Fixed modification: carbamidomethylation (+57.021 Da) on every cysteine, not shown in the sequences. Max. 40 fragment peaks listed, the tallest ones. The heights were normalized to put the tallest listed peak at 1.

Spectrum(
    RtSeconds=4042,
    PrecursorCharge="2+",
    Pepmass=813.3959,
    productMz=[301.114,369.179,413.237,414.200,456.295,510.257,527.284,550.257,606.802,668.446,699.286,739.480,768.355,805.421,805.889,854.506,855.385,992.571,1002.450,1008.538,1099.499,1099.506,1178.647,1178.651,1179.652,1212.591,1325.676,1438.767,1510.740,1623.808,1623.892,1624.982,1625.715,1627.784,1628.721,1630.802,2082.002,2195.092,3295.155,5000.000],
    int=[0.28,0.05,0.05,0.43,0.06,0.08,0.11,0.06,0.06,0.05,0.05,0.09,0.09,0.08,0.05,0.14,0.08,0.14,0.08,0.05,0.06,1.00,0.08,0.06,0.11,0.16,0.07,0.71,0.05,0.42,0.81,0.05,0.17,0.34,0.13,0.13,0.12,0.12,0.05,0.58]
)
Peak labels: 768.355: y6; 855.385: y7; 1002.450: y8; 1099.506: y9; 550.257: y9^2; 1212.591: y10; 606.802: y10^2; 1325.676: y11; 301.114: b3; 414.200: b4; 527.284: b5; 510.257: b5-NH3; 413.237: GEII internal
Top candidate: NGEIIPFSTVDYDR
Assignment confidence: fairly high, 90%
Mods: none; Chemical formula: C72H108N18O25; Intensity explained: 35%; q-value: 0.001; Neutral mass: 1624.777 Da; Residues the ladder does not order: N1-E3, T9-R14

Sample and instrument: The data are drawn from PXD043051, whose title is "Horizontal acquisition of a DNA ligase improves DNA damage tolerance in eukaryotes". The sample analysed here came from Adineta vaga. Sample conditions: material: whole animal soluble protein extract. For digestion, trypsin was used. Instrument for these spectra: timsTOF Pro.